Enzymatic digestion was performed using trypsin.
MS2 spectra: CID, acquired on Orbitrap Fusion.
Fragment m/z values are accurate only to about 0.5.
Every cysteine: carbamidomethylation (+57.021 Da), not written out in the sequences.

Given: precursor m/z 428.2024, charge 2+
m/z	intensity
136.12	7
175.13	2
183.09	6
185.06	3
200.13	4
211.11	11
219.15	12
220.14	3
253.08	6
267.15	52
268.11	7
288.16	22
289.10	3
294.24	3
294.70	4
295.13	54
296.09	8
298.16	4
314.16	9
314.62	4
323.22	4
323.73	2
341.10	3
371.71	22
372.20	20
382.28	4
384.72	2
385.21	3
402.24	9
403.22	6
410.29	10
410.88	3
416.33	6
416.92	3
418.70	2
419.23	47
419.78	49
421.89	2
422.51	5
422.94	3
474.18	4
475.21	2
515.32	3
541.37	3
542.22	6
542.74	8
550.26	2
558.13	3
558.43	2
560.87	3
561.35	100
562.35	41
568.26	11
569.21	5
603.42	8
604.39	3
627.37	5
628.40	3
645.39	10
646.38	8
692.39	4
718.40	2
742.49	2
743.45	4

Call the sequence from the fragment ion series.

The precursor ion (m/z 428.2024, charge 2+) has a neutral mass of 854.390 Da.

With water plus a proton (19.018) as the starting point, the y ladder from the C-terminus reads:
y1 175.13: +156.11 = R
y2 288.16: +113.03 = L/I
y? 561.35: +273.19 = possibly C(+57.02) + L/I, or S + W (order not shown)
y? 692.39: +131.04 = M
The whole peptide (MH+) lies 163.01 above the last y ion, matching Y

b ions: N-terminus first, starting mass one proton (1.007):
b2 295.13: +294.12 = possibly F + F, or F + M(+15.99), or M + Y, or M(+15.99) + M(+15.99) (order not shown)
b3 382.28: +87.15 = S
b? 568.26: +185.98 = possibly W, or A + D, or E + G, or S + V (order not shown)
End of the b ladder to MH+ - H2O: 269.13 = possibly L/I + R (order not shown)

These steps get as far as YMS(185.98 Da)LR, leaving the gaps open. L stands for leucine or isoleucine, which have the same mass.

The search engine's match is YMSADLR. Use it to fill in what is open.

The gap of 185.98 is AD, calculated 186.064.
Total: 854.396 Da calculated, 854.390 Da from the precursor.

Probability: 0.99
Assignments: 561.35 is y5+, 295.13 is b2+, 267.15 is a2+, 419.23 is precursor-H2O++, 562.35 is y5+ iso1, 288.16 is y2+, 568.26 is b5+, 569.21 is b5+ iso1, 692.39 is y6+, 382.28 is b3+, 385.21 is y3-H2O+, 175.13 is y1+, 550.26 is b5-H2O+